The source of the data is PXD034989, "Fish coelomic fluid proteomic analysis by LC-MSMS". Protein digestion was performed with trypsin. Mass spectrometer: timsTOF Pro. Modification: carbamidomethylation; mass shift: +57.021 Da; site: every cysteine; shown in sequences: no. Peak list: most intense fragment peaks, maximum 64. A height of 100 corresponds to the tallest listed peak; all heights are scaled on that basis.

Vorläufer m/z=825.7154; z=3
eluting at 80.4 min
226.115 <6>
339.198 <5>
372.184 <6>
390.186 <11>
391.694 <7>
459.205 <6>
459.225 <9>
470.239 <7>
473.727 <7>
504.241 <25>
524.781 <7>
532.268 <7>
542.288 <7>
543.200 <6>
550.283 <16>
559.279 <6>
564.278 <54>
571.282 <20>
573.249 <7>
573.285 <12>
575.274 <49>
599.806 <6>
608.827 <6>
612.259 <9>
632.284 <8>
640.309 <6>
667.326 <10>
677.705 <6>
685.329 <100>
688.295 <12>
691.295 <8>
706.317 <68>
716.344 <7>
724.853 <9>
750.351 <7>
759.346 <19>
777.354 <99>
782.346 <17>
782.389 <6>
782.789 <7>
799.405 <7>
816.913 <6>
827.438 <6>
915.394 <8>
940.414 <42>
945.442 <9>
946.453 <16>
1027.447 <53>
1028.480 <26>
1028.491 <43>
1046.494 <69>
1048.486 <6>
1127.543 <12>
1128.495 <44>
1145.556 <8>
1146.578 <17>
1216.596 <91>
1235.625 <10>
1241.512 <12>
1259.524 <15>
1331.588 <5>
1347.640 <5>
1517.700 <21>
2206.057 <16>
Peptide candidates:
* LPQMTNPYTVAMTSYAMANENK | 99%
Mods: none
Theoretical neutral mass: 2474.1280 Da
Protein: Complement C3-like (LOC113097363, A0A6P6PBH0)
Location: 1161-1182
Order not fixed by the main ion series: L1-Q3, N19-K22
Annotation:
mz,ion
339.198,b3
372.184,y3-H2O
470.239,b4
504.241,y4
571.282,b5
575.274,y5
667.326,b6-H2O
685.329,b6
688.295,y6-H2O
706.317,y6
759.346,y7-H2O
777.354,y7
782.389,b7
940.414,y8
945.442,b8
1027.447,y9
1028.491,b9-H2O
1046.494,b9
1127.543,b10-H2O
1128.495,y10
1145.556,b10
1216.596,b11
1241.512,y11-H2O
1259.524,y11
1347.640,b12
1517.700,b14-H2O